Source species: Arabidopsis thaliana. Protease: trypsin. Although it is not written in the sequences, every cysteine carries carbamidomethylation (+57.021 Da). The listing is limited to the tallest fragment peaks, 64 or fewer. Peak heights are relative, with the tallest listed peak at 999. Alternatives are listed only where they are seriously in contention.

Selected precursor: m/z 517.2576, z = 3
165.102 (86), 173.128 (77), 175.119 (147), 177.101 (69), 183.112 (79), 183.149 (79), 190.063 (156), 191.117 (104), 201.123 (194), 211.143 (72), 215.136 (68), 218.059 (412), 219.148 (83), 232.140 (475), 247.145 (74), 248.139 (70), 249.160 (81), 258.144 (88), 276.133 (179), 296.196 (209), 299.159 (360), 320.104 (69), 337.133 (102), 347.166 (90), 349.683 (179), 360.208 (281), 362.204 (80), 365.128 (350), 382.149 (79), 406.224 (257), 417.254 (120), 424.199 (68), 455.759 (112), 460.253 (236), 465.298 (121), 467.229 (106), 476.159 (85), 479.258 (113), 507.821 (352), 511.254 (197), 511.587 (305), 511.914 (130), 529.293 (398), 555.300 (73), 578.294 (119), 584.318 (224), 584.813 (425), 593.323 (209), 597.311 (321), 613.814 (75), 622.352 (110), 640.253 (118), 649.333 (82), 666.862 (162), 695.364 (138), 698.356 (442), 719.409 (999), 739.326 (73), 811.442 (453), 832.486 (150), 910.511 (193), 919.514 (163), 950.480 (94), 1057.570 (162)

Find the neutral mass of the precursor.
The neutral mass is 1548.751 Da, from (m/z − 1.00728) × 3.

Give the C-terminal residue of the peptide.
Arginine, i.e. R.

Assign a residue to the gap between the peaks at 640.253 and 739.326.
The gap amounts to 99.073; the matching residue is valine (V) at residue mass 99.068.

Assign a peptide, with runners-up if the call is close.
CGFQFVLTHLDGR
Confidence in the match: confident, 99%

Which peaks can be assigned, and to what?
y1 175.12, a2 190.06, b2 218.06, internal-FV-CO 219.15, y2 232.14, internal-FV 247.15, internal-FQ-CO 248.14, internal-FQ 276.13, y5++ 299.16, a3 337.13, y3 347.17, y6++ 349.68, b3 365.13, y7++ 406.22, y8++ 455.76, y4 460.25, b4-NH3 476.16, parent-H2O+++ 511.25, parent-NH3+++ 511.59, y9++ 529.29, y10-H2O++ 584.32, y10-NH3++ 584.81, y10++ 593.32, y5 597.31, b5 640.25, y11++ 666.86, y12++ 695.36, y6 698.36, b6 739.33, y7 811.44, y8 910.51, y9 1057.57

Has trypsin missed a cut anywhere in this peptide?
No, none.

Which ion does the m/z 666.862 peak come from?
At m/z 666.862: y11++, corresponding to the last 11 residues (FQFVLTHLDGR), charge 2+.